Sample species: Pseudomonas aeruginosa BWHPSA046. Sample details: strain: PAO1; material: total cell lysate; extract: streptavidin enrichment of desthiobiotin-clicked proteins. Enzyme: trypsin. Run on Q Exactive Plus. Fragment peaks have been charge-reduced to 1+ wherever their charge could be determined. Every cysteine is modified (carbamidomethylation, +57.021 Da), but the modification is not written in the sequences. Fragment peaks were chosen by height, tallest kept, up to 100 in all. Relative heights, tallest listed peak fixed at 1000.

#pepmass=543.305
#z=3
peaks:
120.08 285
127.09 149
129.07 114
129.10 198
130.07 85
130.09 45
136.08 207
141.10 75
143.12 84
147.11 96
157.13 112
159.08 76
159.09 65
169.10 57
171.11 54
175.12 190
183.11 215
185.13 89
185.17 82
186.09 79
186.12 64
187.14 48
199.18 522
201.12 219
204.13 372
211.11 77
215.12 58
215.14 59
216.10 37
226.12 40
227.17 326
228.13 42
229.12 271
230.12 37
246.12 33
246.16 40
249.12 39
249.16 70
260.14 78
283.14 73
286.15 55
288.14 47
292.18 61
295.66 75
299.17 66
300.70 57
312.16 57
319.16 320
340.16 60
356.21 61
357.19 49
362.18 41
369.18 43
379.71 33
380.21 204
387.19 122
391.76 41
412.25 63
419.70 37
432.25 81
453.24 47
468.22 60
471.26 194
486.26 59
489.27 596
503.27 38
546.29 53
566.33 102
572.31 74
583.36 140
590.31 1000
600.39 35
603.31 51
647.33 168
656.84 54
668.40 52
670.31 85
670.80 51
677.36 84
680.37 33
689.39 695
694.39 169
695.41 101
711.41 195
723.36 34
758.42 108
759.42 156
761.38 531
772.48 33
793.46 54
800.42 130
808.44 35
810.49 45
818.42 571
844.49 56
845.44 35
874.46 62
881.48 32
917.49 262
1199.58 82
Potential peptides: no reliable match
Observed mass: 1626.893 Da